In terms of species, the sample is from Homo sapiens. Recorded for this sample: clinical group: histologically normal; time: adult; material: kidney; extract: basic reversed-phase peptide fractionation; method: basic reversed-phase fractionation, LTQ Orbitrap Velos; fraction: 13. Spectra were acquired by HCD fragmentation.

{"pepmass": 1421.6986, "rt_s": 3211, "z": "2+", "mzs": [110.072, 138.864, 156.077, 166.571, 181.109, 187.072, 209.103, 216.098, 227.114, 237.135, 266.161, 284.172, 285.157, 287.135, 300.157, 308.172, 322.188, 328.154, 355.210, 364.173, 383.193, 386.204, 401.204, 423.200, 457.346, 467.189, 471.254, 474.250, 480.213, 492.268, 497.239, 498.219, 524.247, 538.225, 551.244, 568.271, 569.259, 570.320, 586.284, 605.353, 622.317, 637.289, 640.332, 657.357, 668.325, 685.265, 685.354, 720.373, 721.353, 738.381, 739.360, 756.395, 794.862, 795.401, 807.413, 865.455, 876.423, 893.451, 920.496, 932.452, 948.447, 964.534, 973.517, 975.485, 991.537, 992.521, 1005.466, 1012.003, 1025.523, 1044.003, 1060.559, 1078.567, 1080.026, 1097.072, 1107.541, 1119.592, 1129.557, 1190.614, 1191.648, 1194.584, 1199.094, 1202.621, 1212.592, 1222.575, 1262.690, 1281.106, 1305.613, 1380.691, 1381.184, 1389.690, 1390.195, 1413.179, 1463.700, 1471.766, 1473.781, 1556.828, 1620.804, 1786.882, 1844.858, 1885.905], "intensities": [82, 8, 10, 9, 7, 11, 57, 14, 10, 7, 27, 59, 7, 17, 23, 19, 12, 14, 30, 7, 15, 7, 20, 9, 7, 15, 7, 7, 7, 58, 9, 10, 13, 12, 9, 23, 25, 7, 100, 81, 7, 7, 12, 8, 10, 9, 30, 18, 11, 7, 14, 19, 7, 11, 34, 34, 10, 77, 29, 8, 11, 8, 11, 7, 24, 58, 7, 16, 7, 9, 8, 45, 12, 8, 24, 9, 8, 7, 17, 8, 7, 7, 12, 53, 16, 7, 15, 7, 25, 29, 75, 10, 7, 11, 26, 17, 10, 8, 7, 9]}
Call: DALTNAVAHVDDM[+15.9949]PNALSALSDLHAHK [confident, 99%]
Mods: oxidation on M13; Formula: C120H192N36O42S; Explained intensity: 81%; Bonds covered: 22 of 26; Order not shown by the fragments: D1-A2, N5-A6, P14-N15, H26-K27
Fragment matches: 110.072 = immonium H, 181.109 = internal-AH-CO, 187.072 = b2, 209.103 = internal-AH, 216.098 = internal-TN, 237.135 = internal-HV, 266.161 = y2-H2O, 284.172 = y2, 285.157 = internal-NAV, 287.135 = internal-TNA, 300.157 = b3, 308.172 = internal-VAH, 322.188 = internal-LHA, 355.210 = y3, 383.193 = b4-H2O, 386.204 = internal-TNAV, 401.204 = b4, 423.200 = internal-AHVD, 467.189 = internal-HVDD, 492.268 = y4, 497.239 = b5-H2O, 498.219 = b5-NH3, 568.271 = b6-H2O, 569.259 = b6-NH3, 586.284 = b6, 605.353 = y5, 657.357 = a7, 668.325 = b7-NH3, 685.354 = b7, 720.373 = y6, 738.381 = b8-H2O, 739.360 = b8-NH3, 756.395 = b8, 807.413 = y7, 865.455 = a9, 876.423 = b9-NH3, 893.451 = b9, 920.496 = y8, 973.517 = y9-H2O, 975.485 = y18++, 991.537 = y9, 992.521 = b10, 1012.003 = y19-CH4SO++, 1044.003 = y19++, 1060.559 = y10-H2O, 1078.567 = y10, 1107.541 = b11, 1191.648 = y11, 1194.584 = a12, 1212.592 = y23-H2O++, 1222.575 = b12, 1262.690 = y12, 1305.613 = b13-CH4SO, 1389.690 = prec-CH4SO++, 1390.195 = prec-CH4SO++ isotope, 1413.179 = prec-NH3++, 1473.781 = y14, 1556.828 = y15-CH4SO, 1620.804 = y15, 1786.882 = y17-CH4SO